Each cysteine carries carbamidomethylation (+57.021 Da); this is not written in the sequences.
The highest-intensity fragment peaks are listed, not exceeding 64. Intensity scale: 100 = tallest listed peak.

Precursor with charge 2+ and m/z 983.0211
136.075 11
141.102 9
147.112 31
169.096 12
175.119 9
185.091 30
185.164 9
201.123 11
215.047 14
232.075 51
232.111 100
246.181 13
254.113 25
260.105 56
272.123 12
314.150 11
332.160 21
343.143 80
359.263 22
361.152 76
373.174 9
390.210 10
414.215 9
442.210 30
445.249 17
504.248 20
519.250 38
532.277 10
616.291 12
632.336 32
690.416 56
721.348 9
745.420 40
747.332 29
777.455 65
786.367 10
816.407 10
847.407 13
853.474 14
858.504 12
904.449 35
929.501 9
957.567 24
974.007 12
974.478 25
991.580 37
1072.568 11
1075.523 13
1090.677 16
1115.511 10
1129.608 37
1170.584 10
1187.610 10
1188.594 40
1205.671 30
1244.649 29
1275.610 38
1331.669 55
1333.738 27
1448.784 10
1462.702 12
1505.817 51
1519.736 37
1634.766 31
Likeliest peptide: CVTVGDKDVTISPSFLVK, near certain, 99%
Theoretical neutral mass: 1964.0289 Da
Mass error: -0.6 ppm
Protein: Uncharacterized protein (PANT1444_LOCUS14350, A0A7S0EX36)
Location: 145-162
Neutral mass: 1964.028 Da
Fragment matches:
- 147.11: y1
- 246.18: y2
- 359.26: y3
- 690.42: y6
- 777.46: y7
- 991.58: y9
- 1205.67: y11
- 1448.78: y13
- 1505.82: y14
- 853.47: y16++
- 260.11: b2
- 361.15: b3
- 974.48: b9
- 1075.52: b10
- 1188.59: b11
- 1275.61: b12
- 343.14: b3-H2O
- 442.21: b4-H2O
- 1170.58: b11-H2O
- 721.35: b14-H2O++
- 232.11: a2
- 974.01: p-H2O++
- 185.09: int. SP
- 201.12: int. VT
- 272.12: int. VGD
- 314.15: int. PSF-H2O
- 332.16: int. PSF

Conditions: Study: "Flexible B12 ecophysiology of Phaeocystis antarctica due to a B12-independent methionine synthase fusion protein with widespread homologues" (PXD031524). Organism: Phaeocystis antarctica. Cleavage enzyme: trypsin. For these measurements the instrument was Q Exactive.